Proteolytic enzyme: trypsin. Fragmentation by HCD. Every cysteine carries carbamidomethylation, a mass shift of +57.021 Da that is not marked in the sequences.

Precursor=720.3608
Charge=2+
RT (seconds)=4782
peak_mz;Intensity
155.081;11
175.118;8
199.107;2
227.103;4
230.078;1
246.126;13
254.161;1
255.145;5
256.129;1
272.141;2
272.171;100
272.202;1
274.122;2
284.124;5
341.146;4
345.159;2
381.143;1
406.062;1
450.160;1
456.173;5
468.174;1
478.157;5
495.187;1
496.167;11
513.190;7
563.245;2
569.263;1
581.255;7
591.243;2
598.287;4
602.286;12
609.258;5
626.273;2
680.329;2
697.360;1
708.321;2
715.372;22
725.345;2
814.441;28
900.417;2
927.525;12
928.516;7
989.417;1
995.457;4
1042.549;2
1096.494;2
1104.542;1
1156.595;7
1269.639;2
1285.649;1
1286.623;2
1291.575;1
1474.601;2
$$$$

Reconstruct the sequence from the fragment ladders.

Since the precursor at m/z 720.3608 has charge 2+, its neutral mass is 1438.707 Da.

y series, reading in from the C-terminus, initial value water plus a proton (19.018):
y1 175.118: +156.100 = R
y2 272.171: +97.053 = P
y? 602.286: +330.115 = unidentified residues
y? 715.372: +113.086 = L/I
y? 814.441: +99.069 = V
y? 927.525: +113.084 = L/I
y? 1042.549: +115.024 = D
y? 1156.595: +114.046 = N
Subtracting the last y ion from MH+: 283.12 = maybe P + W; order not shown

b series read N-terminus first; origin at a proton (1.007):
b2 155.081: +154.074 = maybe G + P; order not shown
b3 284.124: +129.043 = E
b5 513.190: +229.066 = maybe D + N; order not shown
b6 626.273: +113.083 = L/I
b7 725.345: +99.072 = V

Putting the steps together: [154.074]ENDLVL[330.115]PR. This is not a full sequence. Leu and Ile weigh the same, so both are written L.

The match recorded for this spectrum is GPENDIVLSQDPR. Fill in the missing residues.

GP weighs 154.074, for the gap of 154.074.
SQD weighs 330.118, for the gap of 330.115.
The peptide's calculated mass is 1438.705 Da.

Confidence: almost certain, 99%
Peaks accounted for: {"y1": 175.118, "y2": 272.171, "y5": 602.286, "y6": 715.372, "y7": 814.441, "y8": 927.525, "y9": 1042.549, "y10": 1156.595, "b2": 155.081, "b3": 284.124, "b5": 513.190, "b6": 626.273, "b7": 725.345, "y2-H2O": 254.161, "y2-NH3": 255.145, "y6-H2O": 697.360, "b4-NH3": 381.143, "b5-H2O": 495.187, "b5-NH3": 496.167, "b7-NH3": 708.321, "a3": 256.129, "int. PE-CO": 199.107, "int. PE": 227.103, "int. ND": 230.078, "int. PEN": 341.146, "int. PEND": 456.173}